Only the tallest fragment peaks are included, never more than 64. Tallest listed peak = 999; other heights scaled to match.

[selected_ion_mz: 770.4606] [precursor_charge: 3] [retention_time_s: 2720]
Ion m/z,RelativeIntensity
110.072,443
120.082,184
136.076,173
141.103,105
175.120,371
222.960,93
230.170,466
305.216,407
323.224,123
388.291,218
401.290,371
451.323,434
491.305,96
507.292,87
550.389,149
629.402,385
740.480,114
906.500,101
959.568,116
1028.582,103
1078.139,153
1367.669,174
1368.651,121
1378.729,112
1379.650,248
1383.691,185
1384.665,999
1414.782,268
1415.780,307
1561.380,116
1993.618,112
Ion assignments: whole tag at 305.216; y5 at 629.402; y3 at 401.290; y1 at 175.120; y13 isotope at 1415.780; y13 at 1414.782; imm(F) at 120.082; y15++ at 959.568; y9 at 1028.582
What it could be: {"[+304.2071]-SAK[+304.2071]PAFAGQVDLDLLR": "fairly high, 90%"}
Elemental formula: C92[13C]14H175N23[15N]4O29 | Calculated mass: 2308.3400 Da | Share of listed intensity explained: 34% | Measured neutral mass: 2308.360 Da | Residues the ladder does not order: A2-K3, P4-A7, G8-D11, L12-D13

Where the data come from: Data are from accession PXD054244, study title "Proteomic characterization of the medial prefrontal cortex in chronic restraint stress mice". The sample under study is from Mus musculus. Recorded for this sample: material: medial prefrontal cortex. Proteolysis: trypsin. MS used: Orbitrap Fusion Lumos.